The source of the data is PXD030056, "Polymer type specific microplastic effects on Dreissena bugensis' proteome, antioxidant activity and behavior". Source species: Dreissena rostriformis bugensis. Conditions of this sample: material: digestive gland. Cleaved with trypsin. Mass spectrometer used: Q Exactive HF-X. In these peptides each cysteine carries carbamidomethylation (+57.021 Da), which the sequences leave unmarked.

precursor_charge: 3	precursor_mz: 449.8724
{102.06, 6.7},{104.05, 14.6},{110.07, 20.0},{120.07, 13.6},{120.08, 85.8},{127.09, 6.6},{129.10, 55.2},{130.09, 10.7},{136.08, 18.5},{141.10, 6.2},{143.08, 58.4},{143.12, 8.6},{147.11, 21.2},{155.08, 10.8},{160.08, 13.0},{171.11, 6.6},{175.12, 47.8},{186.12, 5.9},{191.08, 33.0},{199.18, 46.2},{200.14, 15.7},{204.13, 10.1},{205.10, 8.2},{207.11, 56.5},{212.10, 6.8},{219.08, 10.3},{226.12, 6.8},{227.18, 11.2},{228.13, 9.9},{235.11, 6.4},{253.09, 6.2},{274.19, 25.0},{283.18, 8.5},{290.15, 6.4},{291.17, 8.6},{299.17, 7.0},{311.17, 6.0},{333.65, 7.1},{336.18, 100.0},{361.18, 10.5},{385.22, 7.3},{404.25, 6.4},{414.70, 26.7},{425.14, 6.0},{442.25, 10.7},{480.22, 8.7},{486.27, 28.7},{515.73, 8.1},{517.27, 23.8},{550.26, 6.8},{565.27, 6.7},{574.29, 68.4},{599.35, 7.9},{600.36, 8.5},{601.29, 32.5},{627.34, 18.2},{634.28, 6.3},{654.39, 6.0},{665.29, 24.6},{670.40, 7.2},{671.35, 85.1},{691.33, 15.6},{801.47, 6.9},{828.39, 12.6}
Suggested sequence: SMVAMHDGDLSGK
Estimated confidence: 0.99
Chemical formula: C54H90N16O20S2
Calculated mass: 1346.5959 Da
Precursor mass error: -0.4 ppm
Intensity explained: 22%
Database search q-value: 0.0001
From protein: EF-hand domain-containing protein (DPMN_074428, A0A9D3YEZ6)
Position in protein: 197-209
Observed mass: 1346.595 Da
Peak labels:
y1	147.11
y2	204.13
y3	291.17
y4	404.25
y7	691.33
y8	828.39
y8^2	414.70
y9^2	480.22
y10^2	515.73
y11^2	565.27
b2	219.08
y1-H2O	129.10
y1-NH3	130.09
y2-H2O	186.12
a2	191.08
imm(M)	104.05
imm(H)	110.07